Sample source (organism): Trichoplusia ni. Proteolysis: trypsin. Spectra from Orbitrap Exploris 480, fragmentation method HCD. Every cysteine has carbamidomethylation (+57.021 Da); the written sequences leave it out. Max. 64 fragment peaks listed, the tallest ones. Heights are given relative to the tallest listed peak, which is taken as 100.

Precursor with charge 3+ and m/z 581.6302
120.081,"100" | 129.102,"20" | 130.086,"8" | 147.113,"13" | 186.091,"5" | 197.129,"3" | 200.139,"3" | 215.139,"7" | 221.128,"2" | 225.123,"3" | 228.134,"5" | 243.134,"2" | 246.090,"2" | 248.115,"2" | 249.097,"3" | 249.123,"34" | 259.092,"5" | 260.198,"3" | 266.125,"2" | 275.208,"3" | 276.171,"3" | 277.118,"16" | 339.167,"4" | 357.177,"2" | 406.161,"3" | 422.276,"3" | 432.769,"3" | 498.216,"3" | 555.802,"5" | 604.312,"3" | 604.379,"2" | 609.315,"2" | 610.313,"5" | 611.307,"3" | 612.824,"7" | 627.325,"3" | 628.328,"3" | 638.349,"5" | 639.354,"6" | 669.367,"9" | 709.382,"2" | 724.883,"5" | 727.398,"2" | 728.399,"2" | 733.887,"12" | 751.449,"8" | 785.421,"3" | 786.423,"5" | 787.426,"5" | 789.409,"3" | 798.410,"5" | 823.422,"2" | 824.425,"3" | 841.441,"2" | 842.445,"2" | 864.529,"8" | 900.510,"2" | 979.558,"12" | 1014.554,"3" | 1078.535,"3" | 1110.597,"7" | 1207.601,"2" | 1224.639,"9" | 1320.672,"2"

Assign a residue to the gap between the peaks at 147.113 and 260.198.
Peak-to-peak difference 113.085; matches leucine or isoleucine (L/I), residue mass 113.084.

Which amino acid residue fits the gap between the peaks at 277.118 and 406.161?
Gap 129.043: glutamate (E), residue mass 129.043.

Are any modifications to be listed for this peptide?
No, nothing to report.

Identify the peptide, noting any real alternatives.
1) FEELNMDLFRSTLK (0.99)

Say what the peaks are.
immonium F (120.081) | a2 (249.123) | y1-18 (129.102) | b2 (277.118) | y1 (147.113) | y8 (979.558) | y12^2 (733.887) | y11^2 (669.367) | y10 (1224.639) | y1-17 (130.086) | y6 (751.449) | y7 (864.529) | internal TL (215.139) | y10^2 (612.824) | y9 (1110.597) | y9^2 (555.802) | internal LN (228.134) | y12-18^2 (724.883) | internal EE (259.092) | y13^2 (798.410) | internal ELN-18 (339.167) | y2 (260.198) | internal TL-18 (197.129) | internal LN-28 (200.139) | internal EL-18 (225.123) | b3 (406.161) | y13-18^2 (789.409) | y10-17^2 (604.312) | y7^2 (432.769) | y5 (604.379) | internal NM (246.090) | internal EL (243.134) | internal ELN (357.177)